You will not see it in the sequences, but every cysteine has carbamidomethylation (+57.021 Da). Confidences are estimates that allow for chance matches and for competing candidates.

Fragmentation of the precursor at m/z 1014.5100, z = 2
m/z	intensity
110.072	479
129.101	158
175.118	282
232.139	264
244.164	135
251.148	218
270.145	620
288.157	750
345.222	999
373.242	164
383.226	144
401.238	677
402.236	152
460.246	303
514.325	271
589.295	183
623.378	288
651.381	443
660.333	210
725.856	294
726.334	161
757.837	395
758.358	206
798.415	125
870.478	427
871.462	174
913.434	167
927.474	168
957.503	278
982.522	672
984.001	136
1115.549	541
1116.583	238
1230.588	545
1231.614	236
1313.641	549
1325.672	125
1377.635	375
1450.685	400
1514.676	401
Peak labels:
110.072  imm H
175.118  y1
232.139  y2
251.148  LH internal
270.145  b3-18
288.157  b3
345.222  y3
373.242  a4
383.226  b4-18
401.238  b4
460.246  y4
514.325  b5
589.295  y5
651.381  b6
660.333  y6
757.837  y14^2
798.415  b7
870.478  y8
913.434  b8
927.474  y17^2
957.503  y9
1115.549  y11
1230.588  y12
1377.635  y13
1450.685  y14-64
1514.676  y14
Peptide: SSLLLHM(ox)DGTSPIAEDIGR, 0.99
PTMs: oxidation on M7; Precursor error: +3.0 ppm; Matched intensity: 74%; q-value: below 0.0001; Neutral mass: 2027.005 Da

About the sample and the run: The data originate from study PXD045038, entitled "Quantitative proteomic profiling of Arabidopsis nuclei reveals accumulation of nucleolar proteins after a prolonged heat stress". The origin of the sample is Arabidopsis thaliana. Sample details: strain: Col-0; material: seedling nuclei; time: 15-day-old seedlings; medium: MS medium with 1% sucrose; extract: nuclear protein extract. Proteolysis was carried out with trypsin. The spectra were recorded on Q Exactive Plus.